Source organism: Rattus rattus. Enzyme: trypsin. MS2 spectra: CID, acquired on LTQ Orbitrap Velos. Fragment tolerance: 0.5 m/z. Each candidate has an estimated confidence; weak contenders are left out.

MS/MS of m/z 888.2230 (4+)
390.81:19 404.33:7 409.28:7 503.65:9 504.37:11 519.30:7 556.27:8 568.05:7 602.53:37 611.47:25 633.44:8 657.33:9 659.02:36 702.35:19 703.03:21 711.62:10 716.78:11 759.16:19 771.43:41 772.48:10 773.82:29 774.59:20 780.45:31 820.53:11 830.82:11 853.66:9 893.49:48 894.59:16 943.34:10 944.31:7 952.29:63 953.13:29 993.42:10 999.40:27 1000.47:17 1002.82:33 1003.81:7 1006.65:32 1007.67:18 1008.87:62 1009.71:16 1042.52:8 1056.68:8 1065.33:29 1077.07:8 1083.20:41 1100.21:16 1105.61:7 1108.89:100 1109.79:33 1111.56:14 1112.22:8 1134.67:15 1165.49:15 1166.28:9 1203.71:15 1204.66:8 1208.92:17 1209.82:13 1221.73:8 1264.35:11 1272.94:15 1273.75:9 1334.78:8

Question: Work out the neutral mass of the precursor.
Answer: It comes to 3548.863 Da, via (m/z − 1.00728) × 4.

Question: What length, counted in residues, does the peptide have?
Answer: Residue count: 25.

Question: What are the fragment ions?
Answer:
y3 +SM(+15.99)R 409.28
y4 +F 556.27
y5 +T 657.33
y6 +N 771.43
y13++ 952.29
y14++ +L 1008.87
y15++ +L 1065.33
y16++ +S 1108.89
y17++ +I 1165.49
y18++ +S 1208.92
y19++ +Q 1272.94
b1 +(+304.21)-V 404.33
b2 +D 519.30
b3 +N 633.44
b4 +M(+15.99) 780.45
b5 +I 893.49
b6 +I 1006.65
b7 +Q 1134.67
b7++ 568.05
b8 +S 1221.73
b9 +I 1334.78
b10++ +S 711.62
b15++ 1002.82
b8-H2O 1203.71
y6 M+1 772.48
b6 M+1 1007.67

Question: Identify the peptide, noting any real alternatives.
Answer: (+304.21)-VDNM(+15.99)IIQSISLLDQLDK(+304.21)DINTFSM(+15.99)R (99%)

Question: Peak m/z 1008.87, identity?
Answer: The peak at m/z 1008.87 comes from y14++, that is, the last 14 residues (LDQLDKDINTFSMR), charge 2+.

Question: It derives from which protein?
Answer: Nucleolar protein 56 (Nop56, F7FCF9, Rattus norvegicus), residues 164 to 188; the same sequence is also encoded elsewhere (other genes: 1).

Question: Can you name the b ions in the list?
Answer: b1, b2, b3, b4, b5, b6, b7, b8, b9, b10 and b15.